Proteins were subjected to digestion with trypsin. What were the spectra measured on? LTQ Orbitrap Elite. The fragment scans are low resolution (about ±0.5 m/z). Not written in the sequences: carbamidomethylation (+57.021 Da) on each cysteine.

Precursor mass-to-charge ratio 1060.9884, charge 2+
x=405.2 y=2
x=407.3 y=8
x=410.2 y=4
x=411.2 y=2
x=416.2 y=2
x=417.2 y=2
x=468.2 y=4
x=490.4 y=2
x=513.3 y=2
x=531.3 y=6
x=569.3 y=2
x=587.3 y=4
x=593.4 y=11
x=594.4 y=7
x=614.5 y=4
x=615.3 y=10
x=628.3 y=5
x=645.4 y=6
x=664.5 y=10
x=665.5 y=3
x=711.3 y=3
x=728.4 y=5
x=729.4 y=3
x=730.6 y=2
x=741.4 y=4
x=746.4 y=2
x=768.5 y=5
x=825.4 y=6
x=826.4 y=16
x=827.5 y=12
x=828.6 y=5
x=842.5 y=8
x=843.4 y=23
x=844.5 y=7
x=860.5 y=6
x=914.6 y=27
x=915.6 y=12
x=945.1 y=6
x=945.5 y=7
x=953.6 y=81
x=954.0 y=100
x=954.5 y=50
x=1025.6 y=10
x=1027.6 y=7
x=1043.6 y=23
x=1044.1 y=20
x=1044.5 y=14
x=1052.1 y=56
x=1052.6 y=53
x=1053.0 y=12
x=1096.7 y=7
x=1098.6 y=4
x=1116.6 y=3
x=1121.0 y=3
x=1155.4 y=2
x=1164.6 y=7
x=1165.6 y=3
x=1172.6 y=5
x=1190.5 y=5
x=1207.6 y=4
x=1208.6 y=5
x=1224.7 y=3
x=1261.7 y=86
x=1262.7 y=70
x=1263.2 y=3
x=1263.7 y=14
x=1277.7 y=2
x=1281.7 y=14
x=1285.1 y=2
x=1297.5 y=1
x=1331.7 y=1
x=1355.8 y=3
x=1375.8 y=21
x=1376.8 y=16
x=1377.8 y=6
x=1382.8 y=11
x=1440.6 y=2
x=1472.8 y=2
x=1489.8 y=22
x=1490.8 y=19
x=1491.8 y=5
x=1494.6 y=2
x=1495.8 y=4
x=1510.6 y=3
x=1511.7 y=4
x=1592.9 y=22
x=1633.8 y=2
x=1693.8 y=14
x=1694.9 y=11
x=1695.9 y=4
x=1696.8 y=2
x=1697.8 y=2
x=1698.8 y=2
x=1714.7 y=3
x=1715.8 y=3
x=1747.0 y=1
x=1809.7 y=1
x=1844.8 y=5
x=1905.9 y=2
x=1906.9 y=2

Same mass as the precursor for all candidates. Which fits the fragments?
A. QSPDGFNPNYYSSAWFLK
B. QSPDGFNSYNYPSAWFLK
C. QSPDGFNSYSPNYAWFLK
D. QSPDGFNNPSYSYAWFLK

Select D (QSPDGFNNPSYSYAWFLK). Matches among the b and y ions: 13 for A, 10 for B, 11 for C and 17 for D.

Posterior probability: 99%
Interpreted peaks: 1261.7 -> y10; 953.6 -> y16^2; 1262.7 -> y10 iso1; 1052.1 -> prec-H2O^2; 914.6 -> y7; 843.4 -> b8-NH3; 1489.8 -> y12; 1375.8 -> y11; 1490.8 -> y12 iso1; 1376.8 -> y11 iso1; 1693.8 -> y14; 1044.5 -> b10; 915.6 -> y7 iso1; 827.5 -> y6; 1694.9 -> y14 iso1; 593.4 -> y4; 615.3 -> b6-NH3; 664.5 -> y5; 842.5 -> b8-H2O; 407.3 -> y3; 844.5 -> b8-NH3 iso1; 1027.6 -> b10-NH3; 1164.6 -> y9; 860.5 -> b8; 1190.5 -> b11-NH3; 828.6 -> y6 iso1; 1844.8 -> b16-NH3; 728.4 -> b7-H2O; 410.2 -> b4-H2O; 1511.7 -> b14-NH3; 1207.6 -> b11; 614.5 -> b6-H2O; 468.2 -> b5-NH3; 1165.6 -> y9 iso1; 1510.6 -> b14-H2O; 1715.8 -> b15 iso1; 665.5 -> y5 iso1; 1714.7 -> b15; 746.4 -> b7; 1697.8 -> b15-NH3; 1698.8 -> b15-NH3 iso1